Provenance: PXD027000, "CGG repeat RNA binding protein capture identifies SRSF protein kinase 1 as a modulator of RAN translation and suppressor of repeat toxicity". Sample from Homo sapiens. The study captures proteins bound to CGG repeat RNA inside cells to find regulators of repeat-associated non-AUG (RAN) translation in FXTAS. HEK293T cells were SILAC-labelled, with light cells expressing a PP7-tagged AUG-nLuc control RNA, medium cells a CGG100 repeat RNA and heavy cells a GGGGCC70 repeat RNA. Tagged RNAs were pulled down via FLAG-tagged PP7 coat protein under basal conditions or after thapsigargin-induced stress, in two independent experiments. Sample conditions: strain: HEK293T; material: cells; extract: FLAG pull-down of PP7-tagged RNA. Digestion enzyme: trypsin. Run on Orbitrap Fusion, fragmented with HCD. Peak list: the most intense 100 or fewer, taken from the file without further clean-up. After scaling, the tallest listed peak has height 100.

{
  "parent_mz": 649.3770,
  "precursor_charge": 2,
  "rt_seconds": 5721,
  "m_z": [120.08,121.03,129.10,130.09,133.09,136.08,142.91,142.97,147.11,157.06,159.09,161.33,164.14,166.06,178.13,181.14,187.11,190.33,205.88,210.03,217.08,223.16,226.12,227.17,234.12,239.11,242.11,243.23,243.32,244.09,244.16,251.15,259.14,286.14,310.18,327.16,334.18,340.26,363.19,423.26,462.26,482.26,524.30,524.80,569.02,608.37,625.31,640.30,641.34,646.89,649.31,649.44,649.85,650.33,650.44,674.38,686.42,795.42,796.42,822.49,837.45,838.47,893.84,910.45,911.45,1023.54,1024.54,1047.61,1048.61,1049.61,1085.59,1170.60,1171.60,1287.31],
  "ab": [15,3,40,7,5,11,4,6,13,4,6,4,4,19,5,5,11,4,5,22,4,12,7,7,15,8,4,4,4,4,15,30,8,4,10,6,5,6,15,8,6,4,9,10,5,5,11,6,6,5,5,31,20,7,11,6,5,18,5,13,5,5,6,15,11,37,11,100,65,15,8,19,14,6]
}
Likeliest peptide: IHPQTIIAGWR(+6.02) (low, 45%)
Peaks accounted for:
mz,ion
181.14,y_1+
608.37,y_5+
822.49,y_7+
1047.61,y_9+
524.30,y_9++
251.15,b_2+
223.16,a_2+
159.09,imm W
524.80,y_9++ isotope
1048.61,y_9+ isotope
1049.61,y_9+ 2nd isotope